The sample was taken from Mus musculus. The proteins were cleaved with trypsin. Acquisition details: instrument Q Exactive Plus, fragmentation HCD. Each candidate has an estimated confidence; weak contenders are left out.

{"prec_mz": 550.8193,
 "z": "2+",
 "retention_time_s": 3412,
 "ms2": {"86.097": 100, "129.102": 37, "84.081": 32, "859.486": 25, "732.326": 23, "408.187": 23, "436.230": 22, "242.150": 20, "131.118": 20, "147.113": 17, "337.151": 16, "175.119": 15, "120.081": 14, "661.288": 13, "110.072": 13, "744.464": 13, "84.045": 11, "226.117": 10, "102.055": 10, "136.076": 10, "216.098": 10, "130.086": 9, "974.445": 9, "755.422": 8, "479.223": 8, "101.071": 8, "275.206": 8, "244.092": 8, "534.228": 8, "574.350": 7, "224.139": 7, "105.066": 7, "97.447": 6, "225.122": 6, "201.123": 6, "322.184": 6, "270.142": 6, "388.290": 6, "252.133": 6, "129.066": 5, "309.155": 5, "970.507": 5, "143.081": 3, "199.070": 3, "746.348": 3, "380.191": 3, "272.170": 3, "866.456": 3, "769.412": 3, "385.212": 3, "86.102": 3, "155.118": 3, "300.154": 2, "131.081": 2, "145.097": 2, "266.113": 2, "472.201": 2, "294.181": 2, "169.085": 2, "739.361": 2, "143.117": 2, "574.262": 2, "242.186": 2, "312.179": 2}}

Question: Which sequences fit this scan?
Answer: IQDGLGELKK
Assignment confidence: 99%

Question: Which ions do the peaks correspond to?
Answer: 147.113 [y1], 275.206 [y2], 388.290 [y3], 574.350 [y5], 744.464 [y7], 859.486 [y8], 242.150 [b2], 129.102 [y1-H2O], 130.086 [y1-NH3], 970.507 [y9-NH3], 224.139 [b2-H2O], 225.122 [b2-NH3], 300.154 [int(LGE)], 84.045 [E-H2O immonium], 84.081 [K-NH3 immonium], 86.097 [L/I immonium], 101.071 [Q immonium], 102.055 [E immonium]